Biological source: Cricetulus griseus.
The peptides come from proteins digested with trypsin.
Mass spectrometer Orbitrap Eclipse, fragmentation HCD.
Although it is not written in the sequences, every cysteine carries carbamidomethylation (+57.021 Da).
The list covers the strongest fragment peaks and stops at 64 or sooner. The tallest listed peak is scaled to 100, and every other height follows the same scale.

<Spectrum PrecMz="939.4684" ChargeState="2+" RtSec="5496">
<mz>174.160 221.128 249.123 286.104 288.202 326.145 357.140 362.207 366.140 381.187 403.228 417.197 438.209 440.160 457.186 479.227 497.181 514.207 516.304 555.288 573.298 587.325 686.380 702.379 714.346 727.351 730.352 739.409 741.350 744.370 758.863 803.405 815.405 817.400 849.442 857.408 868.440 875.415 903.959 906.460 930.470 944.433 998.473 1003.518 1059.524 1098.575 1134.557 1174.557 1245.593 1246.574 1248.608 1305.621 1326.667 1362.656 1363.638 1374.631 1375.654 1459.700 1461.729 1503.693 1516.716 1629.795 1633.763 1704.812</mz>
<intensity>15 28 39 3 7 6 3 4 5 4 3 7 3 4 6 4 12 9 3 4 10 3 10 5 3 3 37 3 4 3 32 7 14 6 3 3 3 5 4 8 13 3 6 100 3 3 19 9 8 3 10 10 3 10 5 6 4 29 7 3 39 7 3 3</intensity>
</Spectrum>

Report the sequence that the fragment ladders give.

The precursor ion at m/z 939.4684 carries charge 2+, so its neutral mass is 1876.922 Da.

Take water plus a proton (19.018) as the start and read the y series from the C-terminus:
y(n) 417.197: +398.179 = a stretch that the mass alone does not identify
y(n) 686.380: +269.183 = possibly L/I + R
y(n) 849.442: +163.062 = Y
y(n) 906.460: +57.018 = G
y(n) 1003.518: +97.058 = P
y(n) 1134.557: +131.039 = M
y(n) 1248.608: +114.051 = N
y(n) 1362.656: +114.048 = possibly N, or G + G
y(n) 1459.700: +97.044 = P
y(n) 1516.716: +57.016 = G
y(n) 1629.795: +113.079 = L/I
MH+ - last y ion: 248.13 = possibly F + T

The b ladder begins at 1.007 (a proton) and is read from the N-terminus:
b2 249.123: +248.116 = possibly F + T
b3 362.207: +113.084 = L/I
b(n) 573.298: +211.091 = possibly N + P
b(n) 744.370: +171.072 = possibly G + N
b(n) 875.415: +131.045 = M
b(n) 1305.621: +430.206 = a stretch that the mass alone does not identify
b(n) 1461.729: +156.108 = R
Gap from the last b ion to MH+ - H2O: 398.19 = a stretch that the mass alone does not identify

Joining the ladders at b 573.298 and y 1362.656: 57.02 = G
Joining the ladders at b 573.298 and y 1248.608: 57.03 = G
Joining the ladders at b 1305.621 and y 686.380: 113.06 = L/I

What the steps support is [gap 248.116]LGPGGNMPGYLR[gap 398.179]; they leave the rest open. Read L as L or I.

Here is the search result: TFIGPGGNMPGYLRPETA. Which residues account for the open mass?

The gap of 248.116 is TF, calculated 248.116.
The gap of 398.179 is PETA, calculated 398.180.
The whole peptide comes to 1876.914 Da, against 1876.922 measured.

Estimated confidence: 0.90
Assignments:
221.128 a2
249.123 b2
326.145 int. PGGN
362.207 b3
417.197 y4
457.186 int. PGGNM
555.288 b6-H2O
573.298 b6
587.325 int. PGYLR
686.380 y6
730.352 y14^2+
744.370 b8
758.863 y15^2+
815.405 y16^2+
849.442 y7
875.415 b9
906.460 y8
1003.518 y9
1134.557 y10
1248.608 y11
1305.621 b13
1362.656 y13
1459.700 y14
1461.729 b14
1516.716 y15
1629.795 y16